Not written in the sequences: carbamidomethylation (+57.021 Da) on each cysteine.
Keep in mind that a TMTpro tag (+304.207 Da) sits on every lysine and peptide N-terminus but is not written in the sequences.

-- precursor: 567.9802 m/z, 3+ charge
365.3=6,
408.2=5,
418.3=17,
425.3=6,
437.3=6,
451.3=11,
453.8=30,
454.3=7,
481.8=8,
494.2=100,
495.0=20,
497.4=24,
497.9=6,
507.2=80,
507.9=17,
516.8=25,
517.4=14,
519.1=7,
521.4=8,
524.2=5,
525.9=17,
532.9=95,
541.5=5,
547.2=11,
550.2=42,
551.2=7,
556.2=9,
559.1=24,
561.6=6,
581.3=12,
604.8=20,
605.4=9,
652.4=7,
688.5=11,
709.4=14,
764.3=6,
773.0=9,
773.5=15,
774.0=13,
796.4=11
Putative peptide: GIAAAFASGASGYVR (very strong, 99%)
Modifications: only the fixed ones; Elemental formula: C70[13C]7H121N19[15N]2O22; Precursor mass error: +1.0 ppm; Cleavages seen: 7 of 14; Protein: Putative two-component system response regulator (KY5_3344c, A0A291Q9R0); Taxon: Streptomyces formicae; Neutral mass: 1700.919 Da
Marked peaks: y3 = 437.3 | y4 = 494.2 | y5 = 581.3 | y6 = 652.4 | y7 = 709.4 | y8 = 796.4 | y10^2 = 507.9 | b5 = 688.5 | b7^2 = 453.8 | b8^2 = 497.4 | b9^2 = 525.9 | b11^2 = 604.8 | y9-H2O^2 = 425.3 | b9-H2O^2 = 516.8

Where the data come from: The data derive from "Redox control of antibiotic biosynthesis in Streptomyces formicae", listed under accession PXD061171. Origin (species): Streptomyces formicae. Recorded for this sample: material: whole-cell biomass; medium: SFM agar; time: 5 days growth. Digestion protease: trypsin. Spectra were recorded on Orbitrap Eclipse using CID fragmentation. The fragment scans are low resolution (about ±0.5 m/z).